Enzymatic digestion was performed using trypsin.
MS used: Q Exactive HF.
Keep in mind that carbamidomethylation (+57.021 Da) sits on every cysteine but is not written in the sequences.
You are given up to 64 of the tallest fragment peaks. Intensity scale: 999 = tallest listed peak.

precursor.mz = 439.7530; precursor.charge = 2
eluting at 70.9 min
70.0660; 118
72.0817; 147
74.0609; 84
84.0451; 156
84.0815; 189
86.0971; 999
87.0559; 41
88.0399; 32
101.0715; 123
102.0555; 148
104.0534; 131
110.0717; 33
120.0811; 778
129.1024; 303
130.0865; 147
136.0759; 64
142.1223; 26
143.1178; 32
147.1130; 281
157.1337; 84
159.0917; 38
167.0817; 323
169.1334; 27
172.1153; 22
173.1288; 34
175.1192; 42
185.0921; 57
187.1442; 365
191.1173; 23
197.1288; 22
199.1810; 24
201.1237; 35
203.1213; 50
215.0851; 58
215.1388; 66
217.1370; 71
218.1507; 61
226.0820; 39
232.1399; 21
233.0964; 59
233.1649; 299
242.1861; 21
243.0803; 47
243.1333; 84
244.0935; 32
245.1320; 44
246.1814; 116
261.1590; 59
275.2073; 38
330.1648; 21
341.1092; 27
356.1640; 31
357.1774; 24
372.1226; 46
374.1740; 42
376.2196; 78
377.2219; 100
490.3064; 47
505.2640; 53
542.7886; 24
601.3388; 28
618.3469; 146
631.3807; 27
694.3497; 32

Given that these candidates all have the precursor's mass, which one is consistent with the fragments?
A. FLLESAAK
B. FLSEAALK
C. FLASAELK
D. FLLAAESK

Option A: FLLESAAK. b and y ions that find a matching peak: 6 for A, 3 for B, 3 for C and 4 for D.

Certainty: almost certain, 99%
Annotated peaks: imm L/I at 86.0971, imm F at 120.0811, y1-H2O at 129.1024, a2 at 233.1649, y1 at 147.1130, imm K-NH3 at 84.0815, imm E-H2O at 84.0451, imm E at 102.0555, y1-NH3 at 130.0865, y6 at 618.3469, int. LE at 243.1333, y4 at 376.2196, int. LE-CO at 215.1388, y2 at 218.1507, b2 at 261.1590, y5 at 505.2640, y2-NH3 at 201.1237, int. LES at 330.1648